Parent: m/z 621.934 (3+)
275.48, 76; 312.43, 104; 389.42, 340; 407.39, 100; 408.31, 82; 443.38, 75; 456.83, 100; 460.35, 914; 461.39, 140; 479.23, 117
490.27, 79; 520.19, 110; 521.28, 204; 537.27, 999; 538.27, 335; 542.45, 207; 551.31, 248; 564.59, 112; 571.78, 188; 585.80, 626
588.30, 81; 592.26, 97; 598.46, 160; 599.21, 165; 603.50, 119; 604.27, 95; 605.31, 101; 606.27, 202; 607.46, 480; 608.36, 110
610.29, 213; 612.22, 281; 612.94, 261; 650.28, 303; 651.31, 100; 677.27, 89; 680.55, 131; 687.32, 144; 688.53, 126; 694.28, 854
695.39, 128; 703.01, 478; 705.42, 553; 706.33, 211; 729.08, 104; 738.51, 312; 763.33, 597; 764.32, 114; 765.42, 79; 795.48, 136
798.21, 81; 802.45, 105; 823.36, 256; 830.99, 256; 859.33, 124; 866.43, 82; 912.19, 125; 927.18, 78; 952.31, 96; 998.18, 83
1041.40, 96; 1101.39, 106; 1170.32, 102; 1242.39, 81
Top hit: DKYDQIC(+45.99)EEAYANAGK
ID confidence: 99%
Lower-ranked matches: none close
Modifications: methylthio (MMTS) blocking on C7
Matched intensity: 55%
From protein: 2-oxoglutarate dehydrogenase complex component E1 (BEMITA_LOCUS5149, A0A9P0F2D5)
Species: Bemisia tabaci
Observed mass: 1862.780 Da
Stretches of unproven order: D1-Q5, A10-Y11
Fragment assignments: 443.38: y5-NH3+, 456.83: b7++, 460.35: y5+, 461.39: y5+ iso1, 521.28: b8++, 551.31: y10++, 585.80: b9++, 605.31: y6-H2O+, 606.27: y6-NH3+, 607.46: y11++, 612.22: b10-H2O++, 650.28: b5+, 651.31: b5+ iso1, 677.27: y7-NH3+, 694.28: y7+, 695.39: y7+ iso1, 703.01: b11++, 738.51: b12++, 763.33: b6+, 764.32: b6+ iso1, 795.48: b13++, 823.36: y8+, 830.99: b14++, 859.33: b15++, 952.31: y9+, 1041.40: b8+, 1101.39: y10+, 1170.32: b9+

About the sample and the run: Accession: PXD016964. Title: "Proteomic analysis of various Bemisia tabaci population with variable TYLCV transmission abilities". Origin (species): Bemisia tabaci. Recorded for this sample: material: whole adult insects; medium: cotton seedlings. Cleavage enzyme: trypsin. Source instrument: LTQ Orbitrap Velos. Low-resolution MS/MS; allow 0.5 m/z on fragment masses.